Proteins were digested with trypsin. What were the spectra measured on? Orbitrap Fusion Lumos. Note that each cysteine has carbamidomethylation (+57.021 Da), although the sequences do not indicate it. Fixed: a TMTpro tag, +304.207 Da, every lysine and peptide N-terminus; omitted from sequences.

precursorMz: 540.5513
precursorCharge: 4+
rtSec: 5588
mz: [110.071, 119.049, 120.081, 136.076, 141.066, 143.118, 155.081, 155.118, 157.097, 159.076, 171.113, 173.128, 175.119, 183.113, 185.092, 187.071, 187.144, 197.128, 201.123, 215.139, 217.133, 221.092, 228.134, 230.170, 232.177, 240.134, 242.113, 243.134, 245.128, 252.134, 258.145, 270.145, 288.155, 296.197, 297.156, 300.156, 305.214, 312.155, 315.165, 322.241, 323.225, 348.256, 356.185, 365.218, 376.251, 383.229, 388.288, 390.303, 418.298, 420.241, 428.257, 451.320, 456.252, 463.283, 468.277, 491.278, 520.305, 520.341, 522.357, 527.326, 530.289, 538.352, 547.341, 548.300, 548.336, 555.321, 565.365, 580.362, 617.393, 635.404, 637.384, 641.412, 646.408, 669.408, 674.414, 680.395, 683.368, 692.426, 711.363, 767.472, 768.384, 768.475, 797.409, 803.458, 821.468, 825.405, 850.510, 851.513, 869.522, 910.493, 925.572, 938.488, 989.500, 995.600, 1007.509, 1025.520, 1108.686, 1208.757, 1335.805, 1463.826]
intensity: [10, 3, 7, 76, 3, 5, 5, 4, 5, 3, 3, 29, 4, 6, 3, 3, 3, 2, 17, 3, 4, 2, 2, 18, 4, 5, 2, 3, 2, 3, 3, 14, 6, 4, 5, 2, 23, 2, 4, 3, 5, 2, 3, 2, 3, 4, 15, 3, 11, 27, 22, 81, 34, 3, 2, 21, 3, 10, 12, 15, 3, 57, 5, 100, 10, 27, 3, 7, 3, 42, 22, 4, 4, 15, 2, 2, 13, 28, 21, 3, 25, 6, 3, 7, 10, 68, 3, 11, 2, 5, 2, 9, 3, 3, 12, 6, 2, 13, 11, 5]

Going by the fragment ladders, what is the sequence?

With m/z 540.5513 and charge 4+, the precursor has a neutral mass of 2158.176 Da.

y series, read from the C-terminus, beginning at water plus a proton (19.018):
y1 451.320: +432.302 = K(+304.21)
y2 538.352: +87.032 = S
y3 635.404: +97.052 = P
y4 692.426: +57.022 = G
y5 821.468: +129.042 = E
What is left from the last y ion to MH+: 1337.72 = an open gap

Here is the b series, read from the N-terminus and starting from a proton (1.007):
b1 420.241: +419.234 = D with the terminal +304.21
b2 491.278: +71.037 = A
b3 548.300: +57.022 = G
b4 711.363: +163.063 = Y
b5 768.384: +57.021 = G
b6 825.405: +57.021 = G
b7 938.488: +113.083 = L/I
b8 1025.520: +87.032 = S

Between the cleavages of b 1025.520 and y 821.468, by the precursor mass: 313.20 = an open gap

What the steps support is DAGYGGLS<gap 313.20>EGPSK; they leave the rest open. L stands for leucine or isoleucine, which have the same mass.

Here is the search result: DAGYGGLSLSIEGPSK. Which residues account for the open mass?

- LSI: calculated 313.200, observed 313.20
The peptide's calculated mass is 2158.177 Da.

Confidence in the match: 99%
Interpreted peaks: 136.076 is immonium Y; 143.118 is GL-CO internal; 155.081 is GP internal; 157.097 is PS-CO internal; 159.076 is EG-CO internal; 171.113 is GL internal; 173.128 is LS-CO internal; 183.113 is LS-H2O internal; 185.092 is PS internal; 187.071 is EG internal; 201.123 is LS internal; 215.139 is IE-CO internal; 221.092 is GY internal; 228.134 is GGL internal; 240.134 is GLS-H2O internal; 242.113 is GPS internal; 243.134 is IE internal; 258.145 is GLS internal; 270.145 is SLS-H2O internal; 288.155 is SLS internal; 300.156 is IEG internal; 305.214 is whole tag; 315.165 is GGLS internal; 420.241 is b1+; 451.320 is y1+; 463.283 is a2+; 491.278 is b2+; 520.305 is a3+; 520.341 is y2-H2O+; 530.289 is b3-H2O+; 538.352 is y2+; 548.300 is b3+; 617.393 is y3-H2O+; 635.404 is y3+; 674.414 is y4-H2O+; 683.368 is a4+; 692.426 is y4+; 711.363 is b4+; 768.384 is b5+; 797.409 is a6+; 803.458 is y5-H2O+; 821.468 is y5+; 825.405 is b6+; 910.493 is a7+; 938.488 is b7+; 1007.509 is b8-H2O+; 1025.520 is b8+